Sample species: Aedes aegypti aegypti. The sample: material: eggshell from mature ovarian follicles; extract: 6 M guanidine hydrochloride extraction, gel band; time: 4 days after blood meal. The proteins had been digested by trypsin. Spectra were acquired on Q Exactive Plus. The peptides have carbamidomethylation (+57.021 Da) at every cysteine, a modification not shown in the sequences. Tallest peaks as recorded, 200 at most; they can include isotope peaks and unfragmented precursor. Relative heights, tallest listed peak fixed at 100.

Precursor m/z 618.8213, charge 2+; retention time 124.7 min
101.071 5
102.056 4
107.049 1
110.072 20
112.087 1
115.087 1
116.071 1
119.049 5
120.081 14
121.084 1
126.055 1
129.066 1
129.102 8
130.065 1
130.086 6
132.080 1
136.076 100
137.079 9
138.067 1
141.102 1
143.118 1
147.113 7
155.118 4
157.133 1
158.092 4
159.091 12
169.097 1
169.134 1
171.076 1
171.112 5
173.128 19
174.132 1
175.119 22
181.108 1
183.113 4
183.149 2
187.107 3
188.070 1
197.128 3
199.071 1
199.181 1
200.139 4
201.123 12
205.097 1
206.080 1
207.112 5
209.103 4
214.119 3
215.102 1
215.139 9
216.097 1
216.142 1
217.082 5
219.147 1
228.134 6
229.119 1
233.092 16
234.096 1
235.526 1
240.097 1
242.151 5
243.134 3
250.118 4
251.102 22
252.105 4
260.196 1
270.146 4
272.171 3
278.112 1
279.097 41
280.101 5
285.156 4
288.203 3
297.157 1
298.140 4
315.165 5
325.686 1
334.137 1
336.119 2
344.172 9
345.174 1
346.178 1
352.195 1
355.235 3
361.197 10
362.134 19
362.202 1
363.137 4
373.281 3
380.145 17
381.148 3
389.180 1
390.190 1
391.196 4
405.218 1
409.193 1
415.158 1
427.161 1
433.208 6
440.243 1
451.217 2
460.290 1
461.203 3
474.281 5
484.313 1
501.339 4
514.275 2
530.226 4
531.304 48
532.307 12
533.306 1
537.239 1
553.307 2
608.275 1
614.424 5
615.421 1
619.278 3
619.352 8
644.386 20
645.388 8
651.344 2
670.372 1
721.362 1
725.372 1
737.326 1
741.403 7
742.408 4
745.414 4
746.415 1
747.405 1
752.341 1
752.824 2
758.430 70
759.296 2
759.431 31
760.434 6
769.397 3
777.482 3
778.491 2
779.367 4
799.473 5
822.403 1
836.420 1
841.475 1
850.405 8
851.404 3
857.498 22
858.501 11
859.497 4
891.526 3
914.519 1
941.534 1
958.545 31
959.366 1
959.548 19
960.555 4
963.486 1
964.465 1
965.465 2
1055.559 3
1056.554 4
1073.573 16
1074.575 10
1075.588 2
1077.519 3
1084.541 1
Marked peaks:
175.12,y1 +R
361.20,y2 +W
474.28,y3 +L
531.30,y4 +G
644.39,y5 +L
758.43,y6 +N
857.50,y7 +V
958.55,y8 +T
1073.57,y9 +D
279.10,b2 +YD
380.15,b3 +T
158.09,y1-NH3
344.17,y2-NH3
514.28,y4-NH3
741.40,y6-NH3
1055.56,y9-H2O
1056.55,y9-NH3
362.13,b3-H2O
461.20,b4-H2O
251.10,a2
143.12,LG-CO internal
171.11,LG internal
173.13,TV-CO internal
183.11,TV-H2O internal
199.07,DT-H2O internal
200.14,NL-CO internal
201.12,TV internal
214.12,VN internal
217.08,DT internal
228.13,NL internal
285.16,NLG internal
297.16,TVN-H2O internal
315.17,TVN internal
112.09,imm(R-NH3)
136.08,imm(Y)
159.09,imm(W)
137.08,imm(Y) isotope
174.13,TV-CO internal isotope
252.11,a2 isotope
280.10,b2 isotope
345.17,y2-NH3 isotope
362.20,y2 isotope
363.14,b3-H2O isotope
381.15,b3 isotope
532.31,y4 isotope
533.31,y4 2nd isotope
645.39,y5 isotope
742.41,y6-NH3 isotope
759.43,y6 isotope
760.43,y6 2nd isotope
858.50,y7 isotope
859.50,y7 2nd isotope
959.55,y8 isotope
960.56,y8 2nd isotope
1074.58,y9 isotope
1075.59,y9 2nd isotope
Candidates:
1) YDTVNLGLWR: 99%
Modified residues: none | Mass error: -1.5 ppm | Matched intensity: 70% | Backbone bonds with an ion: 9 of 9 | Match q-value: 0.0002 | Observed mass: 1235.628 Da | Residues the ladder does not order: none